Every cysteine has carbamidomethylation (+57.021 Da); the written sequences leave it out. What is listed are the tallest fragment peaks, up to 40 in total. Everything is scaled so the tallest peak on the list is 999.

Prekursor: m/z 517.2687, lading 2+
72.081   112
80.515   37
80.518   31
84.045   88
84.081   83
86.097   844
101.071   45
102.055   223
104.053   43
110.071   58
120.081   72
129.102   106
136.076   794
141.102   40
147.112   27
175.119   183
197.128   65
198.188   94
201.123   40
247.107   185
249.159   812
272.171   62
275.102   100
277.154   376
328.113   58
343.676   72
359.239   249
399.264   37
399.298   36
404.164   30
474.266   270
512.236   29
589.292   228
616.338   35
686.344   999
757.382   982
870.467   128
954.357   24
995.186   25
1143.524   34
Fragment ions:
175.119 → y1 +R
359.239 → y3 +LA
474.266 → y4 +D
589.292 → y5 +D
686.344 → y6 +P
343.676 → y6^2
757.382 → y7 +A
870.467 → y8 +L
277.154 → b2 +YL
249.159 → a2
328.113 → int(PDD)
512.236 → int(PDDLA)
86.097 → imm. L/I
136.076 → imm. Y
Peptide candidates: {"YLAPDDLAR": 0.99}
Modifications: none
Monoisotopic mass: 1032.5240 Da
Precursor error: -1.1 ppm
Explained intensity: 78%
Backbone bonds with an ion: 7 of 8
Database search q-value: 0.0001
Precursor neutral mass: 1032.523 Da

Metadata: In terms of species, the sample is from Schistosoma mansoni. The peptides come from proteins digested with trypsin. The data come from Q Exactive HF.